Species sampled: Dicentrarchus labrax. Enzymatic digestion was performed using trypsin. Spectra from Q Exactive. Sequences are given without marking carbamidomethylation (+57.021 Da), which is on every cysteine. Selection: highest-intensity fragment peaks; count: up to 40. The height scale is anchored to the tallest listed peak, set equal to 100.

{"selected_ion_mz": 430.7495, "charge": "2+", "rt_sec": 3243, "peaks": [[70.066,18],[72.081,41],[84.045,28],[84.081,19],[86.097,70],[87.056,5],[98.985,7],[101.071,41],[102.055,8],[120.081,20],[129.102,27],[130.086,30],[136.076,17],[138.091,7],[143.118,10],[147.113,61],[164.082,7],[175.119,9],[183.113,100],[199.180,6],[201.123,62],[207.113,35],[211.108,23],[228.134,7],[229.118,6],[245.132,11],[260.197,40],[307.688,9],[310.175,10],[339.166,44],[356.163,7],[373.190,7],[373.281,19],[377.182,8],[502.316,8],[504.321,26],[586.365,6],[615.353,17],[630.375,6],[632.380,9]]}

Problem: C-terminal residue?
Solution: Lysine (K).

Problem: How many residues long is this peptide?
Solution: 7 residues.

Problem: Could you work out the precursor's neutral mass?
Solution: The expression (m/z − 1.00728) × 2 evaluates to 859.484 Da.

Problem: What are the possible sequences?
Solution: EVQMLLK
ID confidence: 99%

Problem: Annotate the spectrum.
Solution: y1 = 147.113, y2 = 260.197, y3 = 373.281, y4 = 504.321, y5 = 632.380, b2 = 229.118, y1-H2O = 129.102, y1-NH3 = 130.086, y5-NH3 = 615.353, b2-H2O = 211.108, b3-H2O = 339.166, a1 = 102.055, a2 = 201.123, internal-VQ = 228.134, internal-ML = 245.132, internal-QML = 373.190, imm(V) = 72.081, imm(E-H2O) = 84.045, imm(K-NH3) = 84.081, imm(L/I) = 86.097, imm(Q) = 101.071

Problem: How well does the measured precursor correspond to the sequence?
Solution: Calc. m/z 430.7491, error +0.8 ppm.

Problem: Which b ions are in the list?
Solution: b2.